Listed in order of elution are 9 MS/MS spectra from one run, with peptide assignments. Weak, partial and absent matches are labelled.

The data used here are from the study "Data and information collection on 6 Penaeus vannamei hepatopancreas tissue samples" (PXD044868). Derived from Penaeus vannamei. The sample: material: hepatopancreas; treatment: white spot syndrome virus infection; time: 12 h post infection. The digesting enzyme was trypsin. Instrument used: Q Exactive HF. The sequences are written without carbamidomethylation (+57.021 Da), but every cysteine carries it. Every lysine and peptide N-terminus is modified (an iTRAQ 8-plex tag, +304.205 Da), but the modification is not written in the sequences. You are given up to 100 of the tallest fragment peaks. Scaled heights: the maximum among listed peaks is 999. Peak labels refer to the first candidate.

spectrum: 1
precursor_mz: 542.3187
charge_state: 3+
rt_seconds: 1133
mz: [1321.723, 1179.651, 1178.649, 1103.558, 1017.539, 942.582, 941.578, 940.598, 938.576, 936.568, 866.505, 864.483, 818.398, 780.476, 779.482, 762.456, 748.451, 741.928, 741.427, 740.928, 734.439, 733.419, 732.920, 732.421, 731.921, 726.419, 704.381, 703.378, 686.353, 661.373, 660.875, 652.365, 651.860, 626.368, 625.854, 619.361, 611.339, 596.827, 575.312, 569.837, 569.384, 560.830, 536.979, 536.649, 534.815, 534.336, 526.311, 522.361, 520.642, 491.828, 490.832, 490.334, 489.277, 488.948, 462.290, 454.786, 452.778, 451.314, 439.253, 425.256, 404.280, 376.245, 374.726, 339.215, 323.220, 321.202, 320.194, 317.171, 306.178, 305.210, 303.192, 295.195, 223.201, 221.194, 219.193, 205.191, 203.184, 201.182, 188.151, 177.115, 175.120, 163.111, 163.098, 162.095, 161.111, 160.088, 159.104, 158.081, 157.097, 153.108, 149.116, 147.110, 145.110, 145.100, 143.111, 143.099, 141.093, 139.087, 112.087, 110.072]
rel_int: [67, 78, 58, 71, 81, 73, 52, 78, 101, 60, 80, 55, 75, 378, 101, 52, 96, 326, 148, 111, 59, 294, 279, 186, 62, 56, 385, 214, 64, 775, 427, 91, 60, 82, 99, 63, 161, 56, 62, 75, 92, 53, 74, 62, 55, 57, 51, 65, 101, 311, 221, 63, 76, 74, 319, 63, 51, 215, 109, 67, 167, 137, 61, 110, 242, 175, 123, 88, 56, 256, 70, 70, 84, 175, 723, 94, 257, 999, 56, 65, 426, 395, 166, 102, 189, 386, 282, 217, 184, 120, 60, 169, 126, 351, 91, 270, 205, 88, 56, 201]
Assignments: 451.31 = y1 +K; 522.36 = y2 +A; 748.45 = y4 +PE; 374.73 = y4++; 452.78 = y5++ +R; 611.34 = y8++ +STE; 404.28 = b1 +V; 439.25 = b5++; 536.65 = prec-NH3+++; 112.09 = imm. R-NH3; 305.21 = whole tag; 536.98 = prec-NH3+++ isotope
Peptide call: VSTERPEAK, probability 0.50
Neutral mass: 1623.934 Da

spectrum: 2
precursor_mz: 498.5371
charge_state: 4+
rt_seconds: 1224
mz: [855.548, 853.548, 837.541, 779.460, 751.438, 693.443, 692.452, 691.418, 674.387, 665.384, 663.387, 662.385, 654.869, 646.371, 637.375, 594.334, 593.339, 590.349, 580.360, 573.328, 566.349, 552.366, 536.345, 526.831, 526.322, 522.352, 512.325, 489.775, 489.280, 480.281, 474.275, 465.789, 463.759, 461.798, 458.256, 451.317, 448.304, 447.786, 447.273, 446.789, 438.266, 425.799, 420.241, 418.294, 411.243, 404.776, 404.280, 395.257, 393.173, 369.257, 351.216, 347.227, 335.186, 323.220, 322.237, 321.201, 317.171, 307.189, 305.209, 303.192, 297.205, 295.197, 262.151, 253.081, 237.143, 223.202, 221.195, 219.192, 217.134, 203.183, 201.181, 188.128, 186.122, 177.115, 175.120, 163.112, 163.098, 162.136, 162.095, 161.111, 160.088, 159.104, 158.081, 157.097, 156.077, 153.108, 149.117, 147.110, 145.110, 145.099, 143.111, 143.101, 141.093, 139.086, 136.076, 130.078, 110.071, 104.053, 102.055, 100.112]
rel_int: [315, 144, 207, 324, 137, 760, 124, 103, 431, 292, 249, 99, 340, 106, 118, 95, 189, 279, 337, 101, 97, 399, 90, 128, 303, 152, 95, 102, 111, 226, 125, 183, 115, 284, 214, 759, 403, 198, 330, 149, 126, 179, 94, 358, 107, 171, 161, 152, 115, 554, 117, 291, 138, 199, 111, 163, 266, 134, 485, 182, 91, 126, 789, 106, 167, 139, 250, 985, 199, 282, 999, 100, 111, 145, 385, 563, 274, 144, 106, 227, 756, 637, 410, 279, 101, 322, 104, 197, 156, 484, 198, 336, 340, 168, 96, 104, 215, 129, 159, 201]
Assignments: 451.32 = y1 +K; 552.37 = y2 +T; 369.26 = b1++ +K; 404.78 = b2++ +A; 461.80 = b3++ +N; 526.32 = b4++ +E; 590.35 = b5++ +Q; 654.87 = b6++ +E; 665.38 = y3-H2O; 102.06 = imm. E; 104.05 = imm. M; 305.21 = whole tag
Peptide call: KANEQEMTK, probability 0.90
Backbone bonds with an ion: 8 of 8 | Source protein: Putative transforming acidic coiled-coil-containing protein 1-like isoform X1 (C7M84_025443, A0A423TY50) | Residues: 1002-1010 | Neutral mass: 1990.119 Da

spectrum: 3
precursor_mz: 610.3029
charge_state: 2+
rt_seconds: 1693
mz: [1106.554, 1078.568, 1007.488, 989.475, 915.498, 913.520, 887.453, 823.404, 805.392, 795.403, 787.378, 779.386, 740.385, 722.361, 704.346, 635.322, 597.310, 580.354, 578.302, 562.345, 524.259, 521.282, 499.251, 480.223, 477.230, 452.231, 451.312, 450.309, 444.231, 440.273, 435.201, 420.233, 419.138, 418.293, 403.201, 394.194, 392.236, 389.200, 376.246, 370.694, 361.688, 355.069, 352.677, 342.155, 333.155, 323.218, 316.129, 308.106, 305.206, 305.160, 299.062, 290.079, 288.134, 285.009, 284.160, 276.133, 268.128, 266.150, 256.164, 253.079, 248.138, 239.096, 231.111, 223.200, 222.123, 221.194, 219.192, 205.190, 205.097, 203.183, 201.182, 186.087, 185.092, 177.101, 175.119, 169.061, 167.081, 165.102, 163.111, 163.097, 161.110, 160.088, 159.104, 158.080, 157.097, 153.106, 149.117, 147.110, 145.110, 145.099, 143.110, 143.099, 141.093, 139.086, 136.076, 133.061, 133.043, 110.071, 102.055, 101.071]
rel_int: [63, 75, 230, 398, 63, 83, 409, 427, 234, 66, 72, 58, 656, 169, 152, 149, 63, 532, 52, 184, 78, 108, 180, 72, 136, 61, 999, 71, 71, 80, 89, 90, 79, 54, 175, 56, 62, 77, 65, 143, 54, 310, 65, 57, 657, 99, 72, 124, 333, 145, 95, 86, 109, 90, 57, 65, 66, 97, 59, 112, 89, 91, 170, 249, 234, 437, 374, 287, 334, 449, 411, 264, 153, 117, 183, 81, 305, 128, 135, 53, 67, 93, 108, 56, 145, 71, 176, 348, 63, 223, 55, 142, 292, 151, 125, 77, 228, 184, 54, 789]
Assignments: -
Peptide call: none found
Neutral mass: 1218.591 Da

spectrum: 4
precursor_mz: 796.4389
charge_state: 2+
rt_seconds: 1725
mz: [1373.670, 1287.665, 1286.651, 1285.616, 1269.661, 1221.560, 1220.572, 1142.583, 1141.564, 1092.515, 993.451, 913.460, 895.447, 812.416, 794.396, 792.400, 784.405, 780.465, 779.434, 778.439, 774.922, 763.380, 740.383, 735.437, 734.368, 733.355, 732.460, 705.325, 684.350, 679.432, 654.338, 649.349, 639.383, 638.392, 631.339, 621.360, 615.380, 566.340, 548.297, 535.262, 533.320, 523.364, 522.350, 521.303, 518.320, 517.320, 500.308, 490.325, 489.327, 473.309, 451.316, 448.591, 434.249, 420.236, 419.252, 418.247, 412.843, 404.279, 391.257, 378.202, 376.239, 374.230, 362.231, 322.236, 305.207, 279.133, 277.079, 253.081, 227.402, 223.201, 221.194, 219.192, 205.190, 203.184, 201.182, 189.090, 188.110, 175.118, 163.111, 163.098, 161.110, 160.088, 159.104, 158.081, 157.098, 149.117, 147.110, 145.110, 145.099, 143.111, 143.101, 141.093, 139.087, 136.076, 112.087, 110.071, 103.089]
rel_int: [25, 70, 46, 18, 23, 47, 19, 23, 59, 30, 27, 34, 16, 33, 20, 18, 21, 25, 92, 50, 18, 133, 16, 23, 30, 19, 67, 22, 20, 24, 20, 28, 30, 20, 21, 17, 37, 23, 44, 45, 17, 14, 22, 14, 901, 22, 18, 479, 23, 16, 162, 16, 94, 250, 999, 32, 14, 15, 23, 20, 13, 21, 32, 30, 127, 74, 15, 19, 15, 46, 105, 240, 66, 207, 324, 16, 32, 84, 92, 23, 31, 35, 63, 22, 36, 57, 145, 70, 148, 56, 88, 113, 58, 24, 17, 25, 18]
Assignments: 451.32 = y1 +K; 566.34 = y2 +D; 679.43 = y3 +L; 780.47 = y4 +T; 420.24 = b1 +D; 548.30 = b2 +Q; 649.35 = b3 +T; 812.42 = b4 +Y; 913.46 = b5 +T; 1141.56 = b7 +LD; 631.34 = b3-H2O; 794.40 = b4-H2O; 895.45 = b5-H2O; 621.36 = a3; 136.08 = imm. Y
Peptide call: DQTYTLDK, probability 0.90
Backbone bonds with an ion: 7 of 7 | Source protein: Fasciclin-2 (C7M84_001105, A0A3R7QIP8) | Residues: 558-565 | Neutral mass: 1590.863 Da

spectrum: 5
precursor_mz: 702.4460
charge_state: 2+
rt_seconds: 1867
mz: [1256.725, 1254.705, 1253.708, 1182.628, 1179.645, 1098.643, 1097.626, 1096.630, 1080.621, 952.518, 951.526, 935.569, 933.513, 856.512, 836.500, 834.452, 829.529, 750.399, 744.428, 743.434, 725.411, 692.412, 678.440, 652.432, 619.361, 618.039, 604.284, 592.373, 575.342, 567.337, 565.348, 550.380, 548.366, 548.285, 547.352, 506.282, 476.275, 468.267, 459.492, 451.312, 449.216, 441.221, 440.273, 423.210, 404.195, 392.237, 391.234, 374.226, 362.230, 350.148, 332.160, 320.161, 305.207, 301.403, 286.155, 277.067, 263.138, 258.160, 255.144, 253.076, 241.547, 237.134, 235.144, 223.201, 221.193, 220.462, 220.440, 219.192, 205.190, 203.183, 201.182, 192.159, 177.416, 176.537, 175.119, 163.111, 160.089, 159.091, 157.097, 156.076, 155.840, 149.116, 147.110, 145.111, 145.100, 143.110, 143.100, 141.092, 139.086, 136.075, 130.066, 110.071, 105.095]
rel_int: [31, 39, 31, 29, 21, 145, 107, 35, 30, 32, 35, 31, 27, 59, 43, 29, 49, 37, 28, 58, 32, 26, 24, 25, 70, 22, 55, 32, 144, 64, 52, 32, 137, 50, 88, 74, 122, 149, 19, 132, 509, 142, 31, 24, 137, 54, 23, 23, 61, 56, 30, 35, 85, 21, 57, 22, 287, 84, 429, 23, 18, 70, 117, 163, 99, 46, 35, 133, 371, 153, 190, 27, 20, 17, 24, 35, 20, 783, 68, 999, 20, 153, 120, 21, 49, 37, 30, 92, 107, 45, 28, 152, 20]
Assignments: 451.31 = y1 +K; 548.37 = y2 +P; 829.53 = y5 +PAL; 362.23 = b1 +G; 476.28 = b2 +N; 575.34 = b3 +V; 743.43 = b5 +PA; 856.51 = b6 +L; 725.41 = b5-H2O; 935.57 = b7-H2O; 547.35 = a3
Peptide call: GNVPALPK, probability 0.70
Neutral mass: 1402.877 Da

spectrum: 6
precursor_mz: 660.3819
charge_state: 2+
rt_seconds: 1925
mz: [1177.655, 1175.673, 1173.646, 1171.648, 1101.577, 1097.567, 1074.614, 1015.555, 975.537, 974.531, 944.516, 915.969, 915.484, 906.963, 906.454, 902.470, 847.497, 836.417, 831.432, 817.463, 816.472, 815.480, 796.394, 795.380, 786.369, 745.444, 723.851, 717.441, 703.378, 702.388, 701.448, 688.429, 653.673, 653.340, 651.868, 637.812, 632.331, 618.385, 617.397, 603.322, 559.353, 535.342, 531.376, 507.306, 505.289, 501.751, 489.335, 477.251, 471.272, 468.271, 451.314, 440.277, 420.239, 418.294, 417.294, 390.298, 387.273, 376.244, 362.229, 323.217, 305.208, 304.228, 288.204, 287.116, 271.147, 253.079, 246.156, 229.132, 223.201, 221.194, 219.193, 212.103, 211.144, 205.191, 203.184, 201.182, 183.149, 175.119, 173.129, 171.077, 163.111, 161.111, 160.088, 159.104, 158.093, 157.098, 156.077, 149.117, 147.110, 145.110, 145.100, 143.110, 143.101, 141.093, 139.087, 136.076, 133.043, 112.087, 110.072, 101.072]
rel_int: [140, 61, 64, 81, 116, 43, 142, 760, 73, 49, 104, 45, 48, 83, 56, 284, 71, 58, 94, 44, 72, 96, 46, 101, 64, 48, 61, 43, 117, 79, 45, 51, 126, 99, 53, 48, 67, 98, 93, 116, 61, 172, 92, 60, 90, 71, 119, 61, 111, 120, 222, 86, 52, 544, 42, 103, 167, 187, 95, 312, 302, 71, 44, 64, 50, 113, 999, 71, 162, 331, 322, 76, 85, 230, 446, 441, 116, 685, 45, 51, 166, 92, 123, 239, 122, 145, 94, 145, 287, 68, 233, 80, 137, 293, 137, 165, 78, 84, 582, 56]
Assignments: 175.12 = y1 +R; 246.16 = y2 +A; 632.33 = y6; 703.38 = y7 +A; 831.43 = y8 +Q; 902.47 = y9 +A; 418.29 = b1 +L; 489.34 = b2 +A; 617.40 = b3 +Q; 688.43 = b4 +A; 745.44 = b5 +G; 1074.61 = b8 +LTD; 158.09 = y1-NH3; 229.13 = y2-NH3; 390.30 = a1; 651.87 = prec-NH3++; 101.07 = imm. Q; 112.09 = imm. R-NH3
Peptide call: LAQAGLTDAR, probability 0.90
Backbone bonds with an ion: 7 of 9 | Source protein: Integrator complex subunit 9 (C7M84_025353, A0A423TYF9) | Residues: 582-591 | Neutral mass: 1318.749 Da

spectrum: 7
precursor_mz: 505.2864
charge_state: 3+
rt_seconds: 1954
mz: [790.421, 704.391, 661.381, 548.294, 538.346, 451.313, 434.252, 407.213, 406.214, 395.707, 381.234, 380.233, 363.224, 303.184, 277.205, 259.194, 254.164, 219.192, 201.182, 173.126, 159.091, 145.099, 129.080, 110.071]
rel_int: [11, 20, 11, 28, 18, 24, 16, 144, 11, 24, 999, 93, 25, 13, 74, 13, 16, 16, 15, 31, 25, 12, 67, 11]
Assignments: 451.31 = y1 +K; 538.35 = y2 +S; 434.25 = b1 +E; 548.29 = b2 +N; 661.38 = b3 +I; 790.42 = b4 +E; 159.09 = imm. W
Peptide call: ENIEWSK, probability 0.90
Backbone bonds with an ion: 6 of 6 | Source protein: PCI domain-containing protein (C7M84_003718, A0A3R7MIP7) | Residues: 77-83 | Neutral mass: 1512.837 Da

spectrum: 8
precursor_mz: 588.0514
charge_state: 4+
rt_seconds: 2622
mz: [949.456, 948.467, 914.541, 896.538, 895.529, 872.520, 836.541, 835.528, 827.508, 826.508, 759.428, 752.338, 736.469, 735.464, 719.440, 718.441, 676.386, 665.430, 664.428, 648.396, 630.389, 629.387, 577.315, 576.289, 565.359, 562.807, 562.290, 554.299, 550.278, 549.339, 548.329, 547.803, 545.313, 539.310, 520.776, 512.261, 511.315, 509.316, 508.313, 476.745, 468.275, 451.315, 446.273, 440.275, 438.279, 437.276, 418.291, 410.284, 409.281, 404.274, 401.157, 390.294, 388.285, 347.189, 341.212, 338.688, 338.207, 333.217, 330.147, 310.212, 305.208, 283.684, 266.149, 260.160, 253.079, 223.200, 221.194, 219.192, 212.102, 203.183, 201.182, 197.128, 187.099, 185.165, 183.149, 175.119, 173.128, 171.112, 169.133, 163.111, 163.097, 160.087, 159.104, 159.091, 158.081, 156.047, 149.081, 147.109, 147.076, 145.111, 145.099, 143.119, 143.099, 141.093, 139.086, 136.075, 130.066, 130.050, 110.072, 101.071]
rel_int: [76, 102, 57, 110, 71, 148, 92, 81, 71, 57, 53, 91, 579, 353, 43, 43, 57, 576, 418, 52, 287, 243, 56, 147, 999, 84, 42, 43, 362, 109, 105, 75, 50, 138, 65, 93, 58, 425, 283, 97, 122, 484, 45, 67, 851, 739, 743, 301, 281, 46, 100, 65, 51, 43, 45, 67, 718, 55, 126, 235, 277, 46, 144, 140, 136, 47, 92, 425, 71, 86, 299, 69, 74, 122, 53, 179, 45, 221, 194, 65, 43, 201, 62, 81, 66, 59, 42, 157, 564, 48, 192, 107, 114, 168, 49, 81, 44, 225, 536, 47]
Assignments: 175.12 = y1 +R; 550.28 = y4 +PFM; 752.34 = y6 +SD; 948.47 = y8 +PV; 468.28 = b1 +Y; 539.31 = b2 +A; 338.69 = b3++ +H; 476.75 = b5++ +FE; 512.26 = b6++ +A; 576.29 = b7++ +Q; 562.29 = b12+++; 440.28 = a1; 511.32 = a2; 101.07 = imm. Q; 110.07 = imm. H; 136.08 = imm. Y
Peptide call: YAHFEAQLHPVSDPFMR, probability 0.80
Neutral mass: 2348.176 Da

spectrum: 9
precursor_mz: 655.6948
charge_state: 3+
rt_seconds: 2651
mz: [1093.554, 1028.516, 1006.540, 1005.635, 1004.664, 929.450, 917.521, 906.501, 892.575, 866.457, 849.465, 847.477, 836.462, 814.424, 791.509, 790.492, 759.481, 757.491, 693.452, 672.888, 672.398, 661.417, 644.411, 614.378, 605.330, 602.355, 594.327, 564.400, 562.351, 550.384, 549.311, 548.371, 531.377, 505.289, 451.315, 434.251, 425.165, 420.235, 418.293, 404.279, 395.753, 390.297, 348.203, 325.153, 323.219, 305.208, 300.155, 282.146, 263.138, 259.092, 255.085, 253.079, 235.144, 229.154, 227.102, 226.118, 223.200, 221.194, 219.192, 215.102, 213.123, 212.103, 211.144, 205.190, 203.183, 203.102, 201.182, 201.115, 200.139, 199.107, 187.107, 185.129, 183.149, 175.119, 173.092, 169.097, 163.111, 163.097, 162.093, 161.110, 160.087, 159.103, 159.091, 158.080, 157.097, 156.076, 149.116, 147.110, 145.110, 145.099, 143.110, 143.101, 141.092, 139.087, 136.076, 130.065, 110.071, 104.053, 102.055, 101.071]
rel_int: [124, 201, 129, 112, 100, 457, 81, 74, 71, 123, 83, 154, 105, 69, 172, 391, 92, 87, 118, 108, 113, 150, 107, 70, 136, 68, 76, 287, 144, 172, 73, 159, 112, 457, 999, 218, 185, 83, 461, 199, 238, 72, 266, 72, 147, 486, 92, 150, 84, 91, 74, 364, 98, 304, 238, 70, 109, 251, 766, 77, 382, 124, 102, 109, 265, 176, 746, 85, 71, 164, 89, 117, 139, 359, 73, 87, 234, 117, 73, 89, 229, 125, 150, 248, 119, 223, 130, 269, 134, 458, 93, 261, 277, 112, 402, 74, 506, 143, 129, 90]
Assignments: 451.32 = y1 +K; 564.40 = y2 +L; 693.45 = y3 +E; 790.49 = y4 +P; 395.75 = y4++; 434.25 = b1 +E; 505.29 = b2 +A; 602.36 = b3 +P; 814.42 = b5 +PD; 929.45 = b6 +D; 1028.52 = b7 +V; 102.06 = imm. E
Peptide call: EAPPDDVFPELK, probability 0.98
Backbone bonds with an ion: 10 of 11 | Source protein: Transcription initiation factor TFIID subunit 2 (C7M84_018641, A0A423SH08) | Residues: 1024-1035 | Neutral mass: 1964.063 Da